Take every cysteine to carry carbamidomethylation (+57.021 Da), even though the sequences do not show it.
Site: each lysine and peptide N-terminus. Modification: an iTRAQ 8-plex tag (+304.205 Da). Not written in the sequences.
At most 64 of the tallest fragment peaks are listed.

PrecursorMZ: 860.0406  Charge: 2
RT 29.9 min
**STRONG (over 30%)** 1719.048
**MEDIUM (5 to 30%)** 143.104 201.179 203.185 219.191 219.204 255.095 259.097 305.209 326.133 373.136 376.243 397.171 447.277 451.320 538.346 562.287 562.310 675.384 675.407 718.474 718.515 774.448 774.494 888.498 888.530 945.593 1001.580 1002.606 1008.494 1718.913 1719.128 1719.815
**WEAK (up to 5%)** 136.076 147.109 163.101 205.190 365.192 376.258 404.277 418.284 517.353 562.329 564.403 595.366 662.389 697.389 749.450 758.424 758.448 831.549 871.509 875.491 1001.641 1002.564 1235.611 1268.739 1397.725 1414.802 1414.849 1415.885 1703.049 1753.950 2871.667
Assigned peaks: y1 = 451.32; y2 = 564.40; y4 = 718.47; y5 = 831.55; y6 = 945.59; b1 = 376.24; b2 = 447.28; b3 = 562.31; b4 = 675.41; b5 = 774.45; b6 = 888.50; b7 = 1001.58; b10 = 1268.74; precursor = 1719.05; intact tag = 305.21
Best candidate: AADLVNLPGIK
Confidence: 99%
Alternatives: nothing close
Modifications: only the fixed ones | Formula: C64[13C]14H135N19[15N]2O21 | Mass error: +6.7 ppm | Share of listed intensity explained: 45% | Bond coverage: 9 of 10

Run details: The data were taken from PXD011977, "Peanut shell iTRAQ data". Biological source: Arachis hypogaea. The sample: run type: fraction series; material: shell; extract: high-pH reversed-phase peptide fraction; itraq channels: mixed treatment conditions. The sample was digested using trypsin. What were the spectra measured on? TripleTOF 5600.